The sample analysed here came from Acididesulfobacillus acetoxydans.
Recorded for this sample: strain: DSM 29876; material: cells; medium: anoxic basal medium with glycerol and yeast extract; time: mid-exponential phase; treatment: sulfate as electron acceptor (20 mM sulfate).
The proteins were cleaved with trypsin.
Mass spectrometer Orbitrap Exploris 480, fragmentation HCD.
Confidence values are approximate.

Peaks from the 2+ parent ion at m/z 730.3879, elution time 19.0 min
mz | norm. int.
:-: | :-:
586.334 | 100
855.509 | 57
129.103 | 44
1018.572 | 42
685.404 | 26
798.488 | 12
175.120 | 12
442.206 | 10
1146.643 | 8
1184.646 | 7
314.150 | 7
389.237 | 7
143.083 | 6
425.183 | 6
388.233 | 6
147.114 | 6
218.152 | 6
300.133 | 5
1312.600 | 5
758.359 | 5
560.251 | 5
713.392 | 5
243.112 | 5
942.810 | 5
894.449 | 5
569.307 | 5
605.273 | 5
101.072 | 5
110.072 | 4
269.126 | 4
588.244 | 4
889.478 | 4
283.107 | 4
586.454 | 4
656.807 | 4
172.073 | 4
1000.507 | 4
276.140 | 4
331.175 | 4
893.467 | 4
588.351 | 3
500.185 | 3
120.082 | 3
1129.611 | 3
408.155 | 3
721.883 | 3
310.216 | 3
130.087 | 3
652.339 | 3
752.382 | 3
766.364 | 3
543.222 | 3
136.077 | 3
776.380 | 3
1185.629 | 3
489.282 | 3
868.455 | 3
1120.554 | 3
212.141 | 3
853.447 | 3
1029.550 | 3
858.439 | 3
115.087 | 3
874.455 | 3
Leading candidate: AAGNQYGLVPVQSR (0.99)
PTMs: none
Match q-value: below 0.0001
Residues whose order the peaks leave open: G3-N4, V11-S13
Annotated peaks:
mz,ion
175.12,y1 +R
489.28,y4 +VQS
586.33,y5 +P
685.40,y6 +V
798.49,y7 +L
855.51,y8 +G
1018.57,y9 +Y
1146.64,y10 +Q
143.08,b2 +AA
314.15,b4 +GN
442.21,b5 +Q
605.27,b6 +Y
874.46,b9 +GLV
569.31,y5-NH3
1129.61,y10-NH3
425.18,b5-NH3
588.24,b6-NH3
758.36,b8-NH3
115.09,a2
721.88,precursor-NH3++
172.07,int GN
243.11,int NQ
300.13,int GNQ
310.22,int LVP
101.07,imm(Q)
136.08,imm(Y)